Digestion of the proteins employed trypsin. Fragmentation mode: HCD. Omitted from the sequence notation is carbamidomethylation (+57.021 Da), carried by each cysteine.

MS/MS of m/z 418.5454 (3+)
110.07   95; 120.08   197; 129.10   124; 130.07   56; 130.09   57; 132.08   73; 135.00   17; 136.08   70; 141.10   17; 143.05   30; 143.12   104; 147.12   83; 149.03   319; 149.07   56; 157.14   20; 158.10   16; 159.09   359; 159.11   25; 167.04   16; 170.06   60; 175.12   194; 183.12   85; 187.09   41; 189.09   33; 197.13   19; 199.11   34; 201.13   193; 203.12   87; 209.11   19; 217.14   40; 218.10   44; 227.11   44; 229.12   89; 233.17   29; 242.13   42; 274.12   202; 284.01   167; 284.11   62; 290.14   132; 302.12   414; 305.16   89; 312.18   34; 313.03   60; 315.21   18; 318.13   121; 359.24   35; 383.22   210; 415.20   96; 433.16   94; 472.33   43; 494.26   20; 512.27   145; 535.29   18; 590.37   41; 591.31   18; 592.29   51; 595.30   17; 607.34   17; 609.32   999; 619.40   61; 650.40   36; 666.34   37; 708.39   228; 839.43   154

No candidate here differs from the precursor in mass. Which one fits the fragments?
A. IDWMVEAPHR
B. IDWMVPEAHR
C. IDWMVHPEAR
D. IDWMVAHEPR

Pick B, IDWMVPEAHR. Matching the b and y ions to the spectrum gives 8 for A, 10 for B, 7 for C and 7 for D.

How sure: near certain
Annotation: H immonium (110.07); W immonium (159.09); y1 (175.12); VP internal (197.13); PE-CO internal (199.11); a2 (201.13); AH internal (209.11); PE internal (227.11); b2 (229.12); DW-CO internal (274.12); WM-CO internal (290.14); DW internal (302.12); y5^2+ (305.16); y2 (312.18); WM internal (318.13); y3 (383.22); b3 (415.20); DWM internal (433.16); y4 (512.27); y5-H2O (591.31); y5-NH3 (592.29); y5 (609.32); y6 (708.39); y7 (839.43)